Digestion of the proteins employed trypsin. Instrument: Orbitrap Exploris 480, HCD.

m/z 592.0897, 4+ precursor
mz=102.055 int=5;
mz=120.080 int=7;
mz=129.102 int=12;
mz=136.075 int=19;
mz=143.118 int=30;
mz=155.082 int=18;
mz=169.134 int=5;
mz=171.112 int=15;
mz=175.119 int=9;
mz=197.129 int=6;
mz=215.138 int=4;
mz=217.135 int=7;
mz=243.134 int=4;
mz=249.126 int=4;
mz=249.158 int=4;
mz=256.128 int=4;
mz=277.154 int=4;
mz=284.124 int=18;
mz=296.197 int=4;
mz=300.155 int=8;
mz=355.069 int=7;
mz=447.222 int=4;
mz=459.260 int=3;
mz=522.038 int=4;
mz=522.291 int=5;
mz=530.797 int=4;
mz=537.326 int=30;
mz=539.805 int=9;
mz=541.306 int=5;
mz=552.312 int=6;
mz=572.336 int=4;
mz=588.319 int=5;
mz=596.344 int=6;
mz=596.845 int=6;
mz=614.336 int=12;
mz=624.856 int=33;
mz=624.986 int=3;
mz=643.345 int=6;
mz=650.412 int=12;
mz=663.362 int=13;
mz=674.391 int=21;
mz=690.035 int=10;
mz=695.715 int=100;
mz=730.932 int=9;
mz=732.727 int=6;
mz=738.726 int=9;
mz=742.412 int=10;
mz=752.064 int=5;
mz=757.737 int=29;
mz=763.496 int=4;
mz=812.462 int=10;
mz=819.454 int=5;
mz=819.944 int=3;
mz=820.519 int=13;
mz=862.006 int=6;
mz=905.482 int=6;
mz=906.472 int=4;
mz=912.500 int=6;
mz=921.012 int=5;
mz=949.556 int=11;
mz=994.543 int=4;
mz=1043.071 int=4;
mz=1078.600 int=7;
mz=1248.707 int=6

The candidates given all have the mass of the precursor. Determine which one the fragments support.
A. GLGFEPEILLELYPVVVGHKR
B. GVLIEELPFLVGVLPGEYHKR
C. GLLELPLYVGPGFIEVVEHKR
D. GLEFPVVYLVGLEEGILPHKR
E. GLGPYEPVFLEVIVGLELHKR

(D)
Matches among the b and y ions: 2 for A, 1 for B, 2 for C, 21 for D and 2 for E.

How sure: 0.99
What each peak is:
175.119  y(1) +R
537.326  y(4) +PHK
650.412  y(5) +L
763.496  y(6) +I
820.519  y(7) +G
949.556  y(8) +E
1078.600  y(9) +E
539.805  y(9)++
596.344  y(10)++ +L
1248.707  y(11) +G
624.856  y(11)++
674.391  y(12)++ +V
730.932  y(13)++ +L
812.462  y(14)++ +Y
862.006  y(15)++ +V
171.112  b(2) +GL
300.155  b(3) +E
447.222  b(4) +F
643.345  b(6) +PV
742.412  b(7) +V
905.482  b(8) +Y
530.797  y(9)-H2O++
143.118  a(2)
169.134  int(PV-CO)
197.129  int(PV)
215.138  int(LE-CO)
243.134  int(LE)
249.158  int(YL-CO)
277.154  int(YL)
296.197  int(PVV)
459.260  int(PVVY)
102.055  Imm-E
120.080  Imm-F
136.075  Imm-Y
596.845  y(10)++ isotope